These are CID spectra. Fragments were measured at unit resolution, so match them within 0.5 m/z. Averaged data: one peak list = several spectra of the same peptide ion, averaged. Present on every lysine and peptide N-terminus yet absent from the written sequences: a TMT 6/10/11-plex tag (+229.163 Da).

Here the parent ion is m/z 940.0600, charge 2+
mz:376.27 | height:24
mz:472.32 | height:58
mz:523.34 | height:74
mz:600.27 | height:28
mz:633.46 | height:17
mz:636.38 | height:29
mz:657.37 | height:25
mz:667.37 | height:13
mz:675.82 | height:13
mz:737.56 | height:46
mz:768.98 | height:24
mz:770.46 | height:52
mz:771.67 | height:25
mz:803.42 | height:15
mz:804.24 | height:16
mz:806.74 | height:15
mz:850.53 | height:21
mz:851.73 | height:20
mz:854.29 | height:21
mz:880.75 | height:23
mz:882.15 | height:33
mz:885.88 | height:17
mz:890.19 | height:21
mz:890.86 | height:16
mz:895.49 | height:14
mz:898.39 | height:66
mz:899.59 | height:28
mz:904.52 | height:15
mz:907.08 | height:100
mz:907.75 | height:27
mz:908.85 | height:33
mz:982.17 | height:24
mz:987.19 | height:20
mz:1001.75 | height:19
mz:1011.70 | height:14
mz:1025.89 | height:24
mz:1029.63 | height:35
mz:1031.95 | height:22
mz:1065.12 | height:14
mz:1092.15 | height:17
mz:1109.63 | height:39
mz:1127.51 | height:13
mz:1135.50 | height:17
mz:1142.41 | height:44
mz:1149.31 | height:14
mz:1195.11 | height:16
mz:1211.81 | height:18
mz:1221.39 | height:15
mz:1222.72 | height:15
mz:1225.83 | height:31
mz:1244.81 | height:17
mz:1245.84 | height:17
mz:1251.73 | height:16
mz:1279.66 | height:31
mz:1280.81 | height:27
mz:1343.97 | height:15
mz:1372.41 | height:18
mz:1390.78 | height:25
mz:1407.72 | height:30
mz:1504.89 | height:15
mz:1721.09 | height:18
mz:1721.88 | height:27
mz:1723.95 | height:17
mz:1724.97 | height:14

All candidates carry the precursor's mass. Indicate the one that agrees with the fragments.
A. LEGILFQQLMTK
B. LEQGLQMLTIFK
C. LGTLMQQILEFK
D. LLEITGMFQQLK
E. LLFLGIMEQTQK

Option B, LEQGLQMLTIFK.

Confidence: 0.99
Peak identities: 376.27 = y(1); 472.32 = b(2); 523.34 = y(2); 600.27 = b(3); 636.38 = y(3); 657.37 = b(4); 737.56 = y(4); 768.98 = y(11)(2+); 770.46 = b(5); 850.53 = y(5); 898.39 = b(6); 899.59 = b(6)+i; 1029.63 = b(7); 1109.63 = y(7); 1142.41 = b(8); 1222.72 = y(8); 1279.66 = y(9); 1280.81 = y(9)+i; 1390.78 = y(10)-NH3; 1407.72 = y(10)